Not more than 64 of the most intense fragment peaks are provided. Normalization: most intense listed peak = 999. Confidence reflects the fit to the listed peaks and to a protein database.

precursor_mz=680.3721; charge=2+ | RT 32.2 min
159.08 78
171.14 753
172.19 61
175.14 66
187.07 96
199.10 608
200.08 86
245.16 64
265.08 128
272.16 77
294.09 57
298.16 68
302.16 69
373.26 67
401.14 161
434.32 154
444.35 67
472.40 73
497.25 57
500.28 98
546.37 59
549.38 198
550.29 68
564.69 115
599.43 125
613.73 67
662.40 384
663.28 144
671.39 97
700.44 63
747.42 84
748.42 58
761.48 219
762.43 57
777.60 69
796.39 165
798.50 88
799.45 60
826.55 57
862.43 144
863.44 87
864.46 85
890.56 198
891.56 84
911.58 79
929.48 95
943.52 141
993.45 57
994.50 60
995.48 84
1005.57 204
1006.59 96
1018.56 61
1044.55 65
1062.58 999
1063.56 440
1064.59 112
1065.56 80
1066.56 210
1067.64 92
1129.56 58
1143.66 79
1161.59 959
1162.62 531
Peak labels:
- 434.32: y4
- 549.38: y5 +D
- 662.40: y6 +L
- 761.48: y7 +V
- 890.56: y8 +E
- 1005.57: y9 +D
- 1062.58: y10 +G
- 1161.59: y11 +V
- 199.10: b2 +VV
- 298.16: b3 +V
- 599.43: b6 +GDE
- 1044.55: y10-H2O
- 1143.66: y11-H2O
- 171.14: a2
- 671.39: parent-H2O++
- 550.29: y5 M+1
- 663.28: y6 M+1
- 762.43: y7 M+1
- 891.56: y8 M+1
- 1006.59: y9 M+1
- 1063.56: y10 M+1
- 1162.62: y11 M+1
Match: VVVGDEVLDTSVK, probability 99%
Formula: C59H102N14O22
Theoretical neutral mass: 1358.7293 Da
Mass error: +0.2 ppm
Bond coverage: 8 of 12
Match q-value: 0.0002
Neutral mass: 1358.730 Da

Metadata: Recorded for this sample: organism: enrichment culture (Acetobacterium wieringae and Comamonas sp.); material: cells; medium: H2/bicarbonate minimal medium; treatment: no isoprene; time: 10 days. Digest: trypsin. Recorded with HCD fragmentation (instrument: Orbitrap Fusion Lumos). Fragment m/z values are accurate only to about 0.5.